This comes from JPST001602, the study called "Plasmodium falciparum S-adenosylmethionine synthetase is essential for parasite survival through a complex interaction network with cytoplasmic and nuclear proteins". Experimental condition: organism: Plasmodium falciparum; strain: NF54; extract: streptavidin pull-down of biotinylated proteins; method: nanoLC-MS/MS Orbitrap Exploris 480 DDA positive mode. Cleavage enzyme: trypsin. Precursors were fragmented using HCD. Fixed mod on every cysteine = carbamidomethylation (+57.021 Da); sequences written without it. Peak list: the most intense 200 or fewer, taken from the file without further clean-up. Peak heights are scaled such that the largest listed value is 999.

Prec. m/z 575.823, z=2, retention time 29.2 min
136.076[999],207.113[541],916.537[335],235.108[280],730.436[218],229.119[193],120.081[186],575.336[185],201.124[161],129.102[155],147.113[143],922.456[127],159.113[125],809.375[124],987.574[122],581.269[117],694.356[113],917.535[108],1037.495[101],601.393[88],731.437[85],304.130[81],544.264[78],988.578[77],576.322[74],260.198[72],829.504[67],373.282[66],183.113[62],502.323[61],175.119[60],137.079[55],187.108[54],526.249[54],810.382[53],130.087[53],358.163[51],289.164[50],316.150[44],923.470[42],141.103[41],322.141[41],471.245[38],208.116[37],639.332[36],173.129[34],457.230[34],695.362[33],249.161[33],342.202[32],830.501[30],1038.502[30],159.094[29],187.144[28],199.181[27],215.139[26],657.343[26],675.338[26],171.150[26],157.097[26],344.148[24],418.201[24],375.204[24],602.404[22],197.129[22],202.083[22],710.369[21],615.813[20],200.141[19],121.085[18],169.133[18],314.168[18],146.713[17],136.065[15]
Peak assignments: y1+ +K (147.113), y2+ +I (260.198), y3+ +I (373.282), y4+ +E (502.323), y5+ +V (601.393), y6+ +E (730.436), y7+ +V (829.504), y8+ +S (916.537), y9+ +A (987.574), b2+ +YA (235.108), b3+ +S (322.141), y1-H2O+ (129.102), y1-NH3+ (130.087), b3-H2O+ (304.130), a2+ (207.113), SV-CO internal (159.113), SV internal (187.108), SVE internal (316.150), EVE internal (358.163), EVEI internal (471.245), immonium Y (136.076), immonium Y M+1 (137.079), a2+ M+1 (208.116), y6+ M+1 (731.437), y7+ M+1 (830.501), y8+ M+1 (917.535), y9+ M+1 (988.578)
Top hit: YASVEVEIIK [99%]
Chemical formula: C53H87N11O17 | Backbone bonds with an ion: 9 of 9 | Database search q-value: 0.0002 | Observed mass: 1149.631 Da | Stretches of unproven order: none
Likely interfering peptide: LDLDLYENR (2+), giving y1+ (175.119), b2+ (229.119), y2+ (289.164), b3+ (342.202), b4+ (457.230), y4+ (581.269), y5+ (694.356), y6+ (809.375), y8+ (1037.495)